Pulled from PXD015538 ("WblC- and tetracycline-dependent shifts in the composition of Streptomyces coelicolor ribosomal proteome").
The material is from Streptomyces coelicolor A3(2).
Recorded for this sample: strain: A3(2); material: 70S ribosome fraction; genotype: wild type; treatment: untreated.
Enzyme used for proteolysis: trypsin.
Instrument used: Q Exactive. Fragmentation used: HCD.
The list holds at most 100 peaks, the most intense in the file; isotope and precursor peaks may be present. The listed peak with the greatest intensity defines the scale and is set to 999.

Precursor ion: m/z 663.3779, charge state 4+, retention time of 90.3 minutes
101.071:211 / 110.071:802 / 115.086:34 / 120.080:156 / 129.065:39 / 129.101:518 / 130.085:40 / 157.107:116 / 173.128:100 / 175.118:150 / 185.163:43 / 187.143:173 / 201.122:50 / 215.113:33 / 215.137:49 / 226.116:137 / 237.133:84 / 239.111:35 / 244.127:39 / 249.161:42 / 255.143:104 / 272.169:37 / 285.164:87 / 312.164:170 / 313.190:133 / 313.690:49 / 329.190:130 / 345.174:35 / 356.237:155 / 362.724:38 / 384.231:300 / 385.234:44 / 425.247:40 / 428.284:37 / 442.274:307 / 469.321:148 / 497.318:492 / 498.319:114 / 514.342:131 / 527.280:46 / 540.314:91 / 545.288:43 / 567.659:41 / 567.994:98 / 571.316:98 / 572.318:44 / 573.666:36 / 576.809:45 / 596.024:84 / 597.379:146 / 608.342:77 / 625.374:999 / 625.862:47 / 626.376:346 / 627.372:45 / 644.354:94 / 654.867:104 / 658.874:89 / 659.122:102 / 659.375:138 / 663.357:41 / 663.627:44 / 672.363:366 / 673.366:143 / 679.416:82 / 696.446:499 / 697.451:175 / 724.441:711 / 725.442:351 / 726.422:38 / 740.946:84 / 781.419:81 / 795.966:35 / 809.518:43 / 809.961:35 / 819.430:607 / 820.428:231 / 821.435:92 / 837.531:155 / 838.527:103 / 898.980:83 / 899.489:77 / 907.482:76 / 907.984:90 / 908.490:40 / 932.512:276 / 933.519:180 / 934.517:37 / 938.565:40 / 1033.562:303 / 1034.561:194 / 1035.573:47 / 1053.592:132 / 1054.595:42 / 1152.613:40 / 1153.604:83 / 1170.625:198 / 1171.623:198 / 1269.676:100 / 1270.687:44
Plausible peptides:
  RQVLQVITDKSIVHTLFTEIGPR (prob. 0.99)
PTMs: none
Molecular formula: C119H200N34O34
Calculated monoisotopic mass: 2649.4966 Da
Precursor error: -5.3 ppm
Matched intensity: 85%
Bond coverage: 19 of 22
Protein's organism: Streptomyces coelicolor
Measured neutral mass: 2649.482 Da
Order not fixed by the main ion series: R1-Q2, K10-I12
Ion assignments:
| m/z | ion |
|---|---|
| 175.118 | y(1) |
| 272.169 | y(2) |
| 329.190 | y(3) |
| 442.274 | y(4) |
| 571.316 | y(5) |
| 672.363 | y(6) |
| 819.430 | y(7) |
| 932.512 | y(8) |
| 1033.562 | y(9) |
| 1170.625 | y(10) |
| 1269.676 | y(11) |
| 907.482 | y(16)²⁺ |
| 285.164 | b(2) |
| 384.231 | b(3) |
| 497.318 | b(4) |
| 249.161 | b(4)²⁺ |
| 625.374 | b(5) |
| 313.190 | b(5)²⁺ |
| 724.441 | b(6) |
| 362.724 | b(6)²⁺ |
| 837.531 | b(7) |
| 938.565 | b(8) |
| 1053.592 | b(9) |
| 740.946 | b(13)²⁺ |
| 573.666 | b(15)³⁺ |
| 157.107 | y(1)-H2O |
| 255.143 | y(2)-NH3 |
| 312.164 | y(3)-NH3 |
| 425.247 | y(4)-NH3 |
| 1152.613 | y(10)-H2O |
| 1153.604 | y(10)-NH3 |
| 576.809 | y(10)-H2O²⁺ |
| 898.980 | y(16)-NH3²⁺ |
| 608.342 | b(5)-NH3 |
| 625.862 | b(11)-H2O²⁺ |
| 356.237 | a(3) |
| 469.321 | a(4) |
| 597.379 | a(5) |
| 696.446 | a(6) |
| 658.874 | parent-H2O⁴⁺ |
| 659.122 | parent-NH3⁴⁺ |
| 173.128 | internal-SI-CO |
| 187.143 | internal-IT-CO |
| 201.122 | internal-SI |
| 215.137 | internal-IT |
| 237.133 | internal-VH |
| 239.111 | internal-HT |
| 244.127 | internal-DK |
| 345.174 | internal-TDK |
| 428.284 | internal-KSIV |
| 101.071 | immonium Q |
| 110.071 | immonium H |
| 120.080 | immonium F |
| 313.690 | b(5)²⁺ M+1 |
| 385.234 | b(3) M+1 |
| 498.319 | b(4) M+1 |
| 572.318 | y(5) M+1 |
| 626.376 | b(5) M+1 |
| 659.375 | parent-NH3⁴⁺ M+1 |
| 673.366 | y(6) M+1 |
| 697.451 | a(6) M+1 |
| 725.442 | b(6) M+1 |
| 820.428 | y(7) M+1 |
| 821.435 | y(7) M+2 |
| 899.489 | y(16)-NH3²⁺ M+1 |
| 907.984 | y(16)²⁺ M+1 |
| 908.490 | y(16)²⁺ M+2 |
| 933.519 | y(8) M+1 |
| 934.517 | y(8) M+2 |
| 1034.561 | y(9) M+1 |
| 1035.573 | y(9) M+2 |
| 1054.595 | b(9) M+1 |
| 1171.623 | y(10) M+1 |
| 1270.687 | y(11) M+1 |